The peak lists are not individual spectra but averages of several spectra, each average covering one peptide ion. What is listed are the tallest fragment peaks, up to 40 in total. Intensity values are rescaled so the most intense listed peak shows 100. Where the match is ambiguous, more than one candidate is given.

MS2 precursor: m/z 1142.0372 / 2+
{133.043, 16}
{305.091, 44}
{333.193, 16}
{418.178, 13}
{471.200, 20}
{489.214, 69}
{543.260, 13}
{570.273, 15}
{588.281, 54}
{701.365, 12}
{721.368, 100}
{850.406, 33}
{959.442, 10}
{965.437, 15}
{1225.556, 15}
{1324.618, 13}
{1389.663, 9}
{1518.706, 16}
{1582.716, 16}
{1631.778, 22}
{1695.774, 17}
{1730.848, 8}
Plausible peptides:
1. SGC(cam)LAVIEEVM(ox)LDEPQYWK (high, 99%)
Calculated mass: 2282.0599 Da
Matched intensity: 98%
Bonds covered: 11 of 18
Residues whose order the peaks leave open: S1-C3, M11-L12, P15-Y17, W18-K19
Peak annotations: imm(C(cam)) 133.043, b3 305.091, y2 333.193, b4 418.178, b5-H2O 471.200, b5 489.214, b6-H2O 570.273, b6 588.281, b7 701.365, y5 721.368, y6 850.406, b9 959.442, y7 965.437, y9 1225.556, y10 1324.618, y11-CH4SO 1389.663, y12-CH4SO 1518.706, y12 1582.716, y13-CH4SO 1631.778, y13 1695.774, y14-CH4SO 1730.848

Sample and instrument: Sample origin: Escherichia coli. These are HCD spectra.